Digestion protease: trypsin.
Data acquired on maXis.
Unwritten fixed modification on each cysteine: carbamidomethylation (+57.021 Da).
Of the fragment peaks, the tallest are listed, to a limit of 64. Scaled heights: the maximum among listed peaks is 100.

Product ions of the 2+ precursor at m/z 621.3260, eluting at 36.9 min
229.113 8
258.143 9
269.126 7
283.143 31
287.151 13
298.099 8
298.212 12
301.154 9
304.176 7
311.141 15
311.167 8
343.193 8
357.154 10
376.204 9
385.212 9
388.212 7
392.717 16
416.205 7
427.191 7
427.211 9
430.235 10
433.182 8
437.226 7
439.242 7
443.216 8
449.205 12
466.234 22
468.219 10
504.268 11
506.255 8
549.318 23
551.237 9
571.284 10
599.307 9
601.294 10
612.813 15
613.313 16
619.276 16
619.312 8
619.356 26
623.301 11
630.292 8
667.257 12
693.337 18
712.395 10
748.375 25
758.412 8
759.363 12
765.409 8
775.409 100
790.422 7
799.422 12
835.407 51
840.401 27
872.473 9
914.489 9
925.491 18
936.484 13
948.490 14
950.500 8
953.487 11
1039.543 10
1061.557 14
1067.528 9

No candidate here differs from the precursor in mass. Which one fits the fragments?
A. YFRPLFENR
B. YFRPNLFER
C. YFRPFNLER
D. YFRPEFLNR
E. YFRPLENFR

D
The number of matched b and y ions is 6 for A, 4 for B, 4 for C, 8 for D and 5 for E.

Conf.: 0.99
What each peak is:
m/z 283.143: a2+
m/z 311.141: b2+
m/z 385.212: y3-NH3+
m/z 388.212: y6++
m/z 439.242: a3+
m/z 549.318: y4+
m/z 601.294: int(PEFLN)
m/z 612.813: prec-NH3++
m/z 613.313: prec-NH3++ 13C
m/z 693.337: b5+
m/z 775.409: y6+
m/z 840.401: b6+
m/z 914.489: y7-NH3+
m/z 925.491: a7+
m/z 953.487: b7+
m/z 1039.543: a8+
m/z 1061.557: y8-NH3+
m/z 1067.528: b8+